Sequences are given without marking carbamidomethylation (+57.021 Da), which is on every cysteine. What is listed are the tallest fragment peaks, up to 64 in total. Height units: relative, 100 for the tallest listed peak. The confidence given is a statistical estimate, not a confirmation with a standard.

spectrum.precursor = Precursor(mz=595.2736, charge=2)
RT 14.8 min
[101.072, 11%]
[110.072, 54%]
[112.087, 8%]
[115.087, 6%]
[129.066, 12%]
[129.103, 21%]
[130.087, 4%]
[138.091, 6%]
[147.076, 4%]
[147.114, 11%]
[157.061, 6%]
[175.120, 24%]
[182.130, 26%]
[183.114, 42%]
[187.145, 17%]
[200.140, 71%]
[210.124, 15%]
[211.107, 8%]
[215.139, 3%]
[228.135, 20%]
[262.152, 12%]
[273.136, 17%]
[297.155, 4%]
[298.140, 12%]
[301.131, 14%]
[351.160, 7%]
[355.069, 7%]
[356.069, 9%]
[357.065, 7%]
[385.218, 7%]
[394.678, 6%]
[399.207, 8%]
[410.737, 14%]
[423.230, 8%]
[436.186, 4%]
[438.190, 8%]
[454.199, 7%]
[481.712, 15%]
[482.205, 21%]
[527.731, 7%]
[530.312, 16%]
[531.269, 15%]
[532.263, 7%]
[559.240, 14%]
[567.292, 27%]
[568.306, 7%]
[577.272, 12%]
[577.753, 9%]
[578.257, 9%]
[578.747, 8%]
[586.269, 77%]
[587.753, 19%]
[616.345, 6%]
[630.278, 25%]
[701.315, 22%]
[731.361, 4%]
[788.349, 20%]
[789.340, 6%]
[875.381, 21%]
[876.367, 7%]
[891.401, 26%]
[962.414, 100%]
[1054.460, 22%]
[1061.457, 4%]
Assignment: QVSSSAACHSR (99%)
Calculated monoisotopic mass: 1188.5306 Da; Bond coverage: 9 of 10; From protein: Protein arginine N-methyltransferase 7 (PRMT7, Q9NVM4)
Fragment assignments: 962.414 (y9); 586.269 (prec-H2O++); 200.140 (a2); 110.072 (imm H); 630.278 (y5); 175.120 (y1); 701.315 (y6); 875.381 (y8); 228.135 (b2); 788.349 (y7); 481.712 (y9++); 210.124 (b2-H2O); 559.240 (y4); 262.152 (y2); 298.140 (b3-NH3); 101.072 (a1); 112.087 (imm R-NH3); 399.207 (y3); 211.107 (b2-NH3); 438.190 (y8++); 351.160 (y6++); 394.678 (y7++); 297.155 (b3-H2O)

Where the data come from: The sample was prepared from Homo sapiens. Sample details: material: cell line; clinical group: cervical cancer; strain: ME180C13. Digestion of the proteins employed trypsin. Fragmentation | HCD.